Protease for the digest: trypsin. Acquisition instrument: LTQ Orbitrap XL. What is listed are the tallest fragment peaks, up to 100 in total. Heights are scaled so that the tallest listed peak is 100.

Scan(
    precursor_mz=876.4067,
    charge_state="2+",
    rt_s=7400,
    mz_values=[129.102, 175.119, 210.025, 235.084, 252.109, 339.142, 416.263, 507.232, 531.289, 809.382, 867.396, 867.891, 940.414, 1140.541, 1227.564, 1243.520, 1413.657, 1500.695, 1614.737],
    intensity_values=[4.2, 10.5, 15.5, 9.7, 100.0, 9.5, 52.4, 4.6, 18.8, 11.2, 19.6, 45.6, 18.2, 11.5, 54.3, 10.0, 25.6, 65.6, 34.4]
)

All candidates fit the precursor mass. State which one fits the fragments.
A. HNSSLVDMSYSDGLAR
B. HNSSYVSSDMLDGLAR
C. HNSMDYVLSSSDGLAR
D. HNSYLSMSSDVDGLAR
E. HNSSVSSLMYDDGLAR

Choose E, HNSSVSSLMYDDGLAR. Matched b and y ion counts: 8 for A, 8 for B, 8 for C, 8 for D and 12 for E.

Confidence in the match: 99%
Identified fragments:
| m/z | ion |
|---|---|
| 175.119 | y1 |
| 235.084 | b2-NH3 |
| 252.109 | b2 |
| 339.142 | b3 |
| 416.263 | y4 |
| 507.232 | b5-H2O |
| 531.289 | y5 |
| 809.382 | y7 |
| 867.396 | precursor-H2O++ |
| 867.891 | precursor-NH3++ |
| 940.414 | y8 |
| 1140.541 | y10 |
| 1227.564 | y11 |
| 1413.657 | y13 |
| 1500.695 | y14 |
| 1614.737 | y15 |